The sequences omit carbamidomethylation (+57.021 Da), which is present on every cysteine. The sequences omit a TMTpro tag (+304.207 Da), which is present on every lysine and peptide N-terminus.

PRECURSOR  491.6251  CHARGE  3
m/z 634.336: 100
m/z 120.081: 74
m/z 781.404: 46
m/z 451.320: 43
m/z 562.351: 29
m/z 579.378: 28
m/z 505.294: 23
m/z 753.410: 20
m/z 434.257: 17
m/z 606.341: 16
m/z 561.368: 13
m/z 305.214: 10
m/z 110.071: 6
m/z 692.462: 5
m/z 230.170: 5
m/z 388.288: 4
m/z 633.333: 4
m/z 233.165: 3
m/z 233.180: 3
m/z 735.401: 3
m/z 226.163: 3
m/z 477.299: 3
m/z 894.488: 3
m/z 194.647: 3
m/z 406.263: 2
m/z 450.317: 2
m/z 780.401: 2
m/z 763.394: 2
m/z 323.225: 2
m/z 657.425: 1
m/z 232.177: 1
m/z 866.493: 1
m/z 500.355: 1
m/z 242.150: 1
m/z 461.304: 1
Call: EAEFLQK
ID confidence: firm
Also possible: none
Modifications: only the fixed ones | Elemental formula: C55[13C]14H111N11[15N]4O19 | Theoretical neutral mass: 1471.8532 Da | Mass error: +0.2 ppm | Explained intensity: 91% | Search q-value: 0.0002 | Measured neutral mass: 1471.853 Da
Fragment matches: {"634.336": "b3", "120.081": "imm(F)", "781.404": "b4", "451.320": "y1", "562.351": "y2-NH3", "579.378": "y2", "505.294": "b2", "753.410": "a4", "434.257": "b1", "606.341": "a3", "561.368": "y2-H2O", "305.214": "intact tag", "692.462": "y3", "226.163": "y1(2+)", "477.299": "a2", "894.488": "b5", "406.263": "a1", "763.394": "b4-H2O", "866.493": "a5", "242.150": "internal LQ"}

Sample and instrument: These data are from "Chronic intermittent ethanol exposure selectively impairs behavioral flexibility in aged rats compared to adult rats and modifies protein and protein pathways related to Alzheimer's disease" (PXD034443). The sample under study is from Rattus norvegicus. Recorded for this sample: material: hippocampus; time: aged (70 weeks old at start); tmt mix: ethanol gavage and water gavage rats; fraction: 24. The enzyme used for digestion was trypsin. The data come from Q Exactive HF.